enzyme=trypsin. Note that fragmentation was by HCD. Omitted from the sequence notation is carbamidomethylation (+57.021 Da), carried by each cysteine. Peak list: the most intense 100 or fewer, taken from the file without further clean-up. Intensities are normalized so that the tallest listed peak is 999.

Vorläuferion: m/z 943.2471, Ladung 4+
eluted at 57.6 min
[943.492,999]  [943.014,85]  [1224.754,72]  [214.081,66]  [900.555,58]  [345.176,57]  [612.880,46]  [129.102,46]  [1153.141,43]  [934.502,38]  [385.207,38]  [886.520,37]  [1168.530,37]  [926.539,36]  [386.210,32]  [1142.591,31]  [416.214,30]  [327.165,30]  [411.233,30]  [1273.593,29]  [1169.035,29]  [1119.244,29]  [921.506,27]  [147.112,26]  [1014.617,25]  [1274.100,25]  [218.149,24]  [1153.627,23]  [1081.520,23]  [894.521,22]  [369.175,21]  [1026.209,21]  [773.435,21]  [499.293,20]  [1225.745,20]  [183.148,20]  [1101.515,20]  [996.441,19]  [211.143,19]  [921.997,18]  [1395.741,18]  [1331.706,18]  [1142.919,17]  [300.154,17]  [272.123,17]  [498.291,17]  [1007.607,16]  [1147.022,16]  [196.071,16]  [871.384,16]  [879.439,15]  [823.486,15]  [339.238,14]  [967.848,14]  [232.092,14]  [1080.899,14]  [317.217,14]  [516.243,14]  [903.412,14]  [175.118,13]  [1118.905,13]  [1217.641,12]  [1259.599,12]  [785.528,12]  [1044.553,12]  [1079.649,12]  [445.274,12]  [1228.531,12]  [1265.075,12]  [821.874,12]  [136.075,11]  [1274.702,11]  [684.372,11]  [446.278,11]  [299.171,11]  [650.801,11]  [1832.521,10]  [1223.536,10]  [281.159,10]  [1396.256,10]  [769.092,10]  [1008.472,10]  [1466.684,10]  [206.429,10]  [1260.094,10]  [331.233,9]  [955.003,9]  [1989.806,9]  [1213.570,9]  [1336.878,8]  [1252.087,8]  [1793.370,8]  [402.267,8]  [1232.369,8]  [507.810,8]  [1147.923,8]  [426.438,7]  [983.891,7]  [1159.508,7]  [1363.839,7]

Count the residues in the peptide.
Length: 34 residues.

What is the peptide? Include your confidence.
[Carbamyl]-STLADYSAQKDLEPESDRSAQPLPLKIEELALAK (0.99)

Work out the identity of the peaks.
ion	m/z
y1-H2O	129.102
immonium Y	136.075
y1	147.112
int(PL-CO)	183.148
int(PL)	211.143
b2-H2O	214.081
y2	218.149
b2	232.092
int(LAD)	300.154
b3-H2O	327.165
y3	331.233
int(PLK)	339.238
b3	345.176
y4	402.267
b4	416.214
y9-NH3++	499.293
y9++	507.810
y11++	612.880
y21+++	769.092
y7	773.435
y8	886.520
y9	1014.617
y28+++	1026.209
y30+++	1118.905
y30+++ 13C	1119.244
y31+++	1142.591
y31+++ 13C	1142.919
y21++	1153.141
b21-H2O++	1159.508
b21++	1168.530
b21++ 13C	1169.035
y22++	1217.641
b11	1223.536
y11	1224.754
b23-NH3++	1265.075
b23++	1273.593
b23++ 13C	1274.100
y24++	1331.706
y25++	1395.741

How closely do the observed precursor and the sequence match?
The calculated m/z is 943.2428, so the error is +4.5 ppm.

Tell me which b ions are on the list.
b2, b3, b4, b11, b21 and b23.